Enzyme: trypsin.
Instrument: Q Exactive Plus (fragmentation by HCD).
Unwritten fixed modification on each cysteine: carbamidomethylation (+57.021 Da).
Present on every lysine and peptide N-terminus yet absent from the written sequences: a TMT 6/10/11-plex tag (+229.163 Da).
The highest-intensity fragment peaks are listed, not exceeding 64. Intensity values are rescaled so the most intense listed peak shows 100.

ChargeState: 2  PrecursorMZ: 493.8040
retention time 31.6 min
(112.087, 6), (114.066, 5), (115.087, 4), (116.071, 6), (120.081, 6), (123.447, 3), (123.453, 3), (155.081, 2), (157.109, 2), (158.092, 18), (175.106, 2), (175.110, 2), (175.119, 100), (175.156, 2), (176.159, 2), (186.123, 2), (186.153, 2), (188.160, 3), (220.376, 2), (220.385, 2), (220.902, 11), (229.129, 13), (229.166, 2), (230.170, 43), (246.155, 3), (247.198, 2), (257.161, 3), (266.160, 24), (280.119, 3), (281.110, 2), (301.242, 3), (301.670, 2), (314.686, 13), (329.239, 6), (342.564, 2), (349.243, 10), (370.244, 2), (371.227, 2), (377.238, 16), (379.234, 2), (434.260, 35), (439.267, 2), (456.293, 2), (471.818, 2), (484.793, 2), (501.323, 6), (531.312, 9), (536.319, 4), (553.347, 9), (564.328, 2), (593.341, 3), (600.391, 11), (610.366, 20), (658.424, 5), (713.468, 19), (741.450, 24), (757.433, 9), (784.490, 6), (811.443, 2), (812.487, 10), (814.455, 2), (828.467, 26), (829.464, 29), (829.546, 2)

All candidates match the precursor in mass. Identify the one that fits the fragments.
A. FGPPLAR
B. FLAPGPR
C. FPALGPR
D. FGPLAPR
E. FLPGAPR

Which one? A, FGPPLAR. Matched ions (b and y): 10 for A, 5 for B, 6 for C, 8 for D and 4 for E.

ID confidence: fairly confident, 95%
Peak assignments:
112.087  imm R-17
120.081  imm F
155.081  int GP
157.109  y1-18
158.092  y1-17
175.119  y1
229.129  y2-17
230.170  cleaved tag
246.155  y2
349.243  a1
377.238  b1
379.234  int PPLA
434.260  b2
439.267  y4-17
456.293  y4
484.793  parent-18^2
531.312  b3
536.319  y5-17
553.347  y5
593.341  y6-17
610.366  y6
741.450  b5
784.490  a6
812.487  b6